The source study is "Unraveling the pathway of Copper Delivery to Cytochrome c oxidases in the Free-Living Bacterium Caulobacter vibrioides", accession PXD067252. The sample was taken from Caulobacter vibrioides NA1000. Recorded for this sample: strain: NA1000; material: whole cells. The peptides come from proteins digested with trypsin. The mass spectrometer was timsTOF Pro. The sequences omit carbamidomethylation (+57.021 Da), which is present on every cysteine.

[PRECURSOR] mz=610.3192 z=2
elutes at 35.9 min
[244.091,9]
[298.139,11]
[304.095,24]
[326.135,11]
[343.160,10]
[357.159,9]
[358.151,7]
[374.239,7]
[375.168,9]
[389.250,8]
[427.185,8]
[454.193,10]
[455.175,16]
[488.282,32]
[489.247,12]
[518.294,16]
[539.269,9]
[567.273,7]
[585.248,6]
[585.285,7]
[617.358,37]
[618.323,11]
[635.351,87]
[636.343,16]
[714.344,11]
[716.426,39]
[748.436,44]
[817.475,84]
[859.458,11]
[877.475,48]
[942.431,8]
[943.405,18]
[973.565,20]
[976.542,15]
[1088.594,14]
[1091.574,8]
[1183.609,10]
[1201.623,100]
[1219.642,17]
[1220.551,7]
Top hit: MDGVTVVETLR
ID confidence: 0.99
Other candidates: none found
Mods: none | Calculated monoisotopic mass: 1218.6278 Da | Error: -3.3 ppm | Matched intensity: 29% | Bond coverage: 8 of 10 | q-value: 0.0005 | Neutral mass: 1218.624 Da
Fragment assignments:
304.095,b3
389.250,y3
518.294,y4
617.358,y5
716.426,y6
817.475,y7
973.565,y9
1088.594,y10
Likely also present: QDVEIFNNLK (2+, m/z 610.32): b2 244.091, b3 343.160, y3 374.239, y4 488.282, b5 585.285, y5 635.351, y6 748.436, y7 877.475, y8 976.542, y9 1091.574